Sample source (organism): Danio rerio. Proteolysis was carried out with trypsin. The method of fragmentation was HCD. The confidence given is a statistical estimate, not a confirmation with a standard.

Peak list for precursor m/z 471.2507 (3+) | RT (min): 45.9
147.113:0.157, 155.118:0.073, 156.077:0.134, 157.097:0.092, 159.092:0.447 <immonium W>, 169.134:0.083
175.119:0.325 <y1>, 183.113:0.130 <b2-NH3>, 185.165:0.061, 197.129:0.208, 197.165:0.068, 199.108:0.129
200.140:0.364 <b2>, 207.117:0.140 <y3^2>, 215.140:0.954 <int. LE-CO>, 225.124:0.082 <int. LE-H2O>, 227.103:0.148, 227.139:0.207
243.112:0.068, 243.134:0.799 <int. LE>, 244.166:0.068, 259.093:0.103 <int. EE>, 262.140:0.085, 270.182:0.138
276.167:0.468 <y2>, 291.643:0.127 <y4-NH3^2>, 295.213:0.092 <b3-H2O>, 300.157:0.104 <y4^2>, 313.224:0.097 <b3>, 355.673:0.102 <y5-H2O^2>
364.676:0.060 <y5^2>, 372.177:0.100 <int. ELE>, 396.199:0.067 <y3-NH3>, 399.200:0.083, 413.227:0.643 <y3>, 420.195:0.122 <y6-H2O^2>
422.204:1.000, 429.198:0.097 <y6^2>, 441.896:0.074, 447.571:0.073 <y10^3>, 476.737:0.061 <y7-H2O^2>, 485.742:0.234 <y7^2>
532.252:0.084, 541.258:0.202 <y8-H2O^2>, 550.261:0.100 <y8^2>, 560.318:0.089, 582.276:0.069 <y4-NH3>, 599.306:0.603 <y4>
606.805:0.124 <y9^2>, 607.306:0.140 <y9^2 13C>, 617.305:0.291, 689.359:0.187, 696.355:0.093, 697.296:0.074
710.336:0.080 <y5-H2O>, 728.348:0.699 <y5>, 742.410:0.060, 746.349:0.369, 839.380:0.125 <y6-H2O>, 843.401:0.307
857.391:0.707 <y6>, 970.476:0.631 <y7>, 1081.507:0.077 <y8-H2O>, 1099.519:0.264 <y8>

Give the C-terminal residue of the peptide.
That is arginine (R).

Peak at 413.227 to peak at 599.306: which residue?
The spacing of 186.079 matches tryptophan (W), whose residue mass is 186.079.

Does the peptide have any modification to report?
No modifications to list.

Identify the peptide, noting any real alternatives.
AKLELEEWHTR 0.99